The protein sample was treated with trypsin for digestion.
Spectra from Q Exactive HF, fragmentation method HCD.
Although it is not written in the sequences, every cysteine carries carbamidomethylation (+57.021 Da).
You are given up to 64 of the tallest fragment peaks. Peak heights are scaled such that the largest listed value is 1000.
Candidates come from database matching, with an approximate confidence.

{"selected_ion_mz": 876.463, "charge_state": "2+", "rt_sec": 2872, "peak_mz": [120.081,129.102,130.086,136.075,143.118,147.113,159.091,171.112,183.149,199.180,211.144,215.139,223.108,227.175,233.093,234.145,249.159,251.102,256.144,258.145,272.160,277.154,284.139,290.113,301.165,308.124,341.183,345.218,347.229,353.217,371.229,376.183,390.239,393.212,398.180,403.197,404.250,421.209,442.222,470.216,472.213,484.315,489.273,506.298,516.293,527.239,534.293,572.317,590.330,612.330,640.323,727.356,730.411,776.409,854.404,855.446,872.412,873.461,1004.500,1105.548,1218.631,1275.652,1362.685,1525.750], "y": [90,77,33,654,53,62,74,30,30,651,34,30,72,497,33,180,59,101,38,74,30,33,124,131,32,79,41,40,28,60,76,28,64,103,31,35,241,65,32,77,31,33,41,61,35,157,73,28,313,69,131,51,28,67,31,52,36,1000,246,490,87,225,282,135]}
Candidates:
1. LLYSGITMPWWGISK (prob. 99%)
Modified residues: none; Molecular formula: C85H126N18O20S; Theoretical neutral mass: 1750.9116 Da; Explained intensity: 89%; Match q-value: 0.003; Observed mass: 1750.911 Da; Cleavage: one end was not made by the enzyme; Order taken from the database: none
Interpreted peaks: 129.10: y1-18 | 130.09: y1-17 | 136.08: imm(Y) | 143.12: internal-GI-28 | 147.11: y1 | 159.09: imm(W) | 171.11: internal-GI | 199.18: a2 | 215.14: internal-IT | 223.11: internal-YS-28 | 227.18: b2 | 233.09: internal-TM | 234.15: y2 | 249.16: internal-LY-28 | 251.10: internal-YS | 256.14: internal-PW-28 | 258.15: internal-SGI | 272.16: internal-GIT | 277.15: internal-LY | 284.14: internal-PW | 290.11: internal-YSG-18 | 308.12: internal-YSG | 347.23: y3 | 390.24: b3 | 403.20: internal-GITM | 404.25: y4 | 421.21: internal-LYSG | 470.22: internal-PWW | 506.30: a5 | 527.24: internal-PWWG | 534.29: b5 | 572.32: y5-18 | 590.33: y5 | 640.32: internal-PWWGI | 727.36: internal-PWWGIS | 730.41: b7-18 | 776.41: y6 | 855.45: y7-18 | 873.46: y7 | 1004.50: y8 | 1105.55: y9 | 1218.63: y10 | 1275.65: y11 | 1362.69: y12 | 1525.75: y13